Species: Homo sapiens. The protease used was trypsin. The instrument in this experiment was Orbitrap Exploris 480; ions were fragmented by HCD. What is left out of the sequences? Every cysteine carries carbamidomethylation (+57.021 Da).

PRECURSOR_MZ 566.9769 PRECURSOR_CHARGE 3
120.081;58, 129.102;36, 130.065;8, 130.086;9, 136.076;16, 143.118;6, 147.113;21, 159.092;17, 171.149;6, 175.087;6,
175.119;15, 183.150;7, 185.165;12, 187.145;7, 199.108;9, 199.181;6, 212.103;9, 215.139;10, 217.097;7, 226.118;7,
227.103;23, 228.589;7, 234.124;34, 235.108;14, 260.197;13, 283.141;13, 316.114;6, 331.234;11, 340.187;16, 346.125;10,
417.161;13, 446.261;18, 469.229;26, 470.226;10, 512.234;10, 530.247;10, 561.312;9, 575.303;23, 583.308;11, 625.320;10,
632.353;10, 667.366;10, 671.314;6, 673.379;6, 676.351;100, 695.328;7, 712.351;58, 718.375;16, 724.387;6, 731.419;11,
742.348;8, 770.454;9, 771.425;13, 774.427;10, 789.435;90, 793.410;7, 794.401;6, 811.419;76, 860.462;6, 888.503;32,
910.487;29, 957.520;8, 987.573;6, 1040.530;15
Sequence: DKPELEVVLTEDALK
Certainty: very strong
Monoisotopic mass: 1697.9087 Da | Mass error: +0.1 ppm | Share of listed intensity explained: 63% | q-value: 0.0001
Peak labels: 147.113 y1 | 260.197 y2 | 331.234 y3 | 446.261 y4 | 575.303 y5 | 676.351 y6 | 789.435 y7 | 888.503 y8 | 987.573 y9 | 470.226 b4 | 583.308 b5 | 712.351 b6 | 811.419 b7 | 910.487 b8 | 129.102 y1-H2O | 130.086 y1-NH3 | 771.425 y7-H2O | 226.118 b2-H2O | 227.103 b2-NH3 | 695.328 b6-NH3 | 793.410 b7-H2O | 187.145 internal LT-CO | 215.139 internal LT | 316.114 internal EDA | 340.187 internal PEL | 346.125 internal TED | 417.161 internal TEDA | 469.229 internal PELE | 667.366 internal PELEVV
Probably co-isolated: THVADFAPEVAWVTR, charge 3, m/z 566.96; its peaks: 175.119 y1 | 561.312 y4 | 632.353 y5 | 671.314 b6 | 731.419 y6 | 742.348 b7 | 860.462 y7 | 957.520 y8